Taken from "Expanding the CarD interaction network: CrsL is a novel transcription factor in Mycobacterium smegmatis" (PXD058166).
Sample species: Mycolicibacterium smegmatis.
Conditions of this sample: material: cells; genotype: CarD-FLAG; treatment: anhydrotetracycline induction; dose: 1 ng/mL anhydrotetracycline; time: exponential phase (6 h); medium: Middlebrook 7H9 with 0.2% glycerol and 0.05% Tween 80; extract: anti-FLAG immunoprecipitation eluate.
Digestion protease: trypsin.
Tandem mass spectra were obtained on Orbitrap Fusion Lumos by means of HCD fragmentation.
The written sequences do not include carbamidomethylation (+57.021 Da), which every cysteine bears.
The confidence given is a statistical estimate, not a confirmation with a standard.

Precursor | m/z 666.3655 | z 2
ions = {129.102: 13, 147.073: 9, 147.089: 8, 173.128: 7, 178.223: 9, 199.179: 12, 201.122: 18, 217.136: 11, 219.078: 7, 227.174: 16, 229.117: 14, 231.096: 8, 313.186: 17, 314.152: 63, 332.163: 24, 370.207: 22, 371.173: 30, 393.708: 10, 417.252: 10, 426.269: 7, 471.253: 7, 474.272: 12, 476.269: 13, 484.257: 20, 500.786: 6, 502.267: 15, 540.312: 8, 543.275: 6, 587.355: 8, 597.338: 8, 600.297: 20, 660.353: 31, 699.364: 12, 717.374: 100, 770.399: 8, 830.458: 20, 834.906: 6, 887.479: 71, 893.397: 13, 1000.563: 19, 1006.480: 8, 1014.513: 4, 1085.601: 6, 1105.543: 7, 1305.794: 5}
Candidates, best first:
* LSMLGIGPSKTEV (confidence 99%)
Elemental formula: C58H102N14O19S; Monoisotopic mass: 1330.7166 Da; Precursor error: -0.1 ppm; Bond coverage: 8 of 12; Protein match: Uncharacterized protein (MSMEI_5730, I7GFU6); Protein positions: 42-54; Measured neutral mass: 1330.716 Da; Cleavage: one end was not made by the enzyme; Order not shown by the fragments: L1-S2, P8-S9, K10-T11, E12-V13
Peak annotations: y7 717.374, y9 887.479, b3-H2O 314.152, y6 660.353, b3 332.163, int. GPSK 370.207, b5-H2O 484.257, y8 830.458, y10 1000.563, b2 201.122, int. PSK 313.186, b5 502.267, y2-H2O 229.117, y4 476.269, y7-H2O 699.364, a5 474.272, int. TE 231.096, b6-H2O 597.338, a2 173.128, int. SM 219.078, int. PSKTE 543.275, y10^2 500.786, b11 1085.601